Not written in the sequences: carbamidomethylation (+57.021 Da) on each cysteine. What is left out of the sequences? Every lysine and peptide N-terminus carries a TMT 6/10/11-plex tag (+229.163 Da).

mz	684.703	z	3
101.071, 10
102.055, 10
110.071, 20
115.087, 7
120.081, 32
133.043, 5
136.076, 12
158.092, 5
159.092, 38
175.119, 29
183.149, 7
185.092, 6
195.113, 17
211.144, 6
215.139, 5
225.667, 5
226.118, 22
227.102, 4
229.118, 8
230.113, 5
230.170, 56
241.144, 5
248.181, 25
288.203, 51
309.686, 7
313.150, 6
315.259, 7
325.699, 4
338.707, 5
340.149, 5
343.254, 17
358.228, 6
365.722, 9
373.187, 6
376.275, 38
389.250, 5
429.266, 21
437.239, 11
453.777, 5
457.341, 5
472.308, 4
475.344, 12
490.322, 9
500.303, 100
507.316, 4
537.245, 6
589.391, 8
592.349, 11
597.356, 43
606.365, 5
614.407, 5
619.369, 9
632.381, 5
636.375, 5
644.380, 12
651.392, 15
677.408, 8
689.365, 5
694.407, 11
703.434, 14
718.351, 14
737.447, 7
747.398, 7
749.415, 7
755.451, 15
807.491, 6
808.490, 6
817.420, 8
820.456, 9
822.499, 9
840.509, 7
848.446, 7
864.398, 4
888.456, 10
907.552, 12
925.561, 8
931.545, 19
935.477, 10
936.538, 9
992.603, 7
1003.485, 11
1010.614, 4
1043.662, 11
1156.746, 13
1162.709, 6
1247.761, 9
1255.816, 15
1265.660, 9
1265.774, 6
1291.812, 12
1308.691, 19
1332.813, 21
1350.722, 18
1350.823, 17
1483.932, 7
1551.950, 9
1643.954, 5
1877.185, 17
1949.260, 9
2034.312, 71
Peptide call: QAAPPIELDAVWEDIR [secure]
Chemical formula: C90[13C]4H147N22[15N]O28 | Calculated monoisotopic mass: 2051.0890 Da | Bonds covered: 13 of 15 | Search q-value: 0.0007 | From protein: Pre-mRNA-processing factor 40 homolog A (PRPF40A, O75400) | Residues: 756-771 | Residues whose order the peaks leave open: W12-D14
Matched peaks:
y1 +R 175.119
y2 +I 288.203
y5 +WED 718.351
y6 +V 817.420
y7 +A 888.456
y8 +D 1003.485
b1 +Q 358.228
b2 +A 429.266
b3 +A 500.303
b4 +P 597.356
b5 +P 694.407
b6 +I 807.491
b7 +E 936.538
y1-17 158.092
a3 472.308
internal PPIE 437.239
Imm-Q 101.071
Imm-E 102.055
Imm-W 159.092
intact tag 230.170

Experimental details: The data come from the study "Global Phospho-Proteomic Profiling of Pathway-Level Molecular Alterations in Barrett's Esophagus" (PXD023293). organism=Homo sapiens. For digestion, trypsin was used. Instrument: Q Exactive HF-X. These are deconvoluted peaks, so an ion of higher charge, the precursor included, can appear at its 1+ m/z.